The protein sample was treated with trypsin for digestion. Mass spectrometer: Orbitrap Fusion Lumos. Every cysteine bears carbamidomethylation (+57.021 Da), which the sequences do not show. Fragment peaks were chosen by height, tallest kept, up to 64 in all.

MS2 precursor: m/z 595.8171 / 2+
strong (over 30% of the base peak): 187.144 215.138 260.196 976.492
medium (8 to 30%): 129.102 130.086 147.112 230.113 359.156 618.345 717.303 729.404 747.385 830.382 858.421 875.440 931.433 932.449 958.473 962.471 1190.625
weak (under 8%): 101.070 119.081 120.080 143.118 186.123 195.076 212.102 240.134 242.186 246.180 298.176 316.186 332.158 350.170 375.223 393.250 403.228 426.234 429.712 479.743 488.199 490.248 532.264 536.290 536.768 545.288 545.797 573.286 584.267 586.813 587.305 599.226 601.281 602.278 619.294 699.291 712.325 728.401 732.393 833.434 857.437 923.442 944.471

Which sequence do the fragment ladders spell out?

Given a precursor m/z of 595.8171 and a charge of 2+, the neutral mass equals 1189.620 Da.

y series, C-terminal residue first, counted from water plus a proton (19.018):
y1 147.112: +128.094 = K
y2 260.196: +113.084 = L/I
y3 375.223: +115.027 = D
y4 490.248: +115.025 = D
y5 618.345: +128.097 = K
y6 747.385: +129.040 = E
y7 875.440: +128.055 = Q
y8 976.492: +101.052 = T
End of the y ladder to MH+: 214.13 = possibly L/I + T

b ions, from the N-terminus, starting at a proton (1.007):
b2 215.138: +214.131 = possibly L/I + T
b3 316.186: +101.048 = T
b5 573.286: +257.100 = possibly A + W, or C(+57.02) + P, or E + Q
b ion 931.433: +358.147 = a gap, left open
Last b -> MH+ - H2O (whole peptide): 241.18 = possibly K + L/I

That gives [214.131]TQEKDDLK; these steps do not settle the rest. L = Leu or Ile.

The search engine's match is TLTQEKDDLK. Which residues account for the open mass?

TL accounts for the 214.131 gap (calc. 214.132).
Whole peptide: calculated 1189.619 Da, measured 1189.620.

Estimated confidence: 99%
Assignments: 147.112 = y1 +K | 260.196 = y2 +L | 375.223 = y3 +D | 490.248 = y4 +D | 618.345 = y5 +K | 747.385 = y6 +E | 875.440 = y7 +Q | 976.492 = y8 +T | 545.288 = y9++ +L | 215.138 = b2 +TL | 316.186 = b3 +T | 573.286 = b5 +QE | 931.433 = b8 +KDD | 129.102 = y1-H2O | 130.086 = y1-NH3 | 242.186 = y2-H2O | 857.437 = y7-H2O | 858.421 = y7-NH3 | 429.712 = y7-NH3++ | 958.473 = y8-H2O | 479.743 = y8-H2O++ | 536.290 = y9-H2O++ | 298.176 = b3-H2O | 426.234 = b4-H2O | 187.144 = a2 | 586.813 = prec-H2O++ | 587.305 = prec-NH3++ | 1190.625 = prec | 212.102 = int(TQ-H2O) | 230.113 = int(TQ) | 359.156 = int(TQE) | 488.199 = int(EKDD) | 101.070 = Imm-Q